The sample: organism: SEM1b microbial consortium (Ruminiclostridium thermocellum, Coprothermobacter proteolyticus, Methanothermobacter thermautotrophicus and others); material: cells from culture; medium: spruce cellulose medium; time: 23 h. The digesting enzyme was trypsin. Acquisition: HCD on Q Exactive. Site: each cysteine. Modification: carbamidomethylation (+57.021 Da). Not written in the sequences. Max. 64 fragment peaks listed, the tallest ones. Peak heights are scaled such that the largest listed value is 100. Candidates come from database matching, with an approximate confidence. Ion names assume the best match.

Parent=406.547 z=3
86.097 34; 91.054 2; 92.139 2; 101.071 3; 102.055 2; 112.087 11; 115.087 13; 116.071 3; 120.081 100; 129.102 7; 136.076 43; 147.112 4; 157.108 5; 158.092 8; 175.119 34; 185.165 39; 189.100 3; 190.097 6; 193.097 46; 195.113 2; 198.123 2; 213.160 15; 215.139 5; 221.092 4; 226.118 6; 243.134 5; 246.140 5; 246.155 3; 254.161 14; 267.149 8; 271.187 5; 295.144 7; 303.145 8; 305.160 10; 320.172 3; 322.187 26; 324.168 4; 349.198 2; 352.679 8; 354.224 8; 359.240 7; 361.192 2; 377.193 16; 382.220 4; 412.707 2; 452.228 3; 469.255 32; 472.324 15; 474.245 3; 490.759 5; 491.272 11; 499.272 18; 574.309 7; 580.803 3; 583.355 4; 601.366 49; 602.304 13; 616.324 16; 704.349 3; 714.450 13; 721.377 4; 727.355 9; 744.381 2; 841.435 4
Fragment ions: 175.119 y1, 322.187 y2, 469.255 y3, 616.324 y4, 744.381 y5, 841.435 y6, 499.272 y7++, 580.803 y8++, 221.092 b2, 377.193 b3, 189.100 b3++, 474.245 b4, 602.304 b5, 157.108 y1-H2O, 158.092 y1-NH3, 305.160 y2-NH3, 452.228 y3-NH3, 727.355 y5-NH3, 412.707 y6-NH3++, 490.759 y7-NH3++, 193.097 a2, 349.198 a3, 574.309 a5, 198.123 PQ-CO internal, 226.118 PQ internal, 254.161 RP internal, 267.149 FF-CO internal, 295.144 FF internal, 320.172 YR internal, 382.220 RPQ internal, 101.071 Q immonium, 112.087 R-NH3 immonium, 120.081 F immonium, 136.076 Y immonium
Candidate: GYRPQFFFR 99%
Mods: none | Explained intensity: 62% | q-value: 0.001 | Organism: Thermoclostridium stercorarium | Observed mass: 1216.619 Da | Cleavage: one end was not made by the enzyme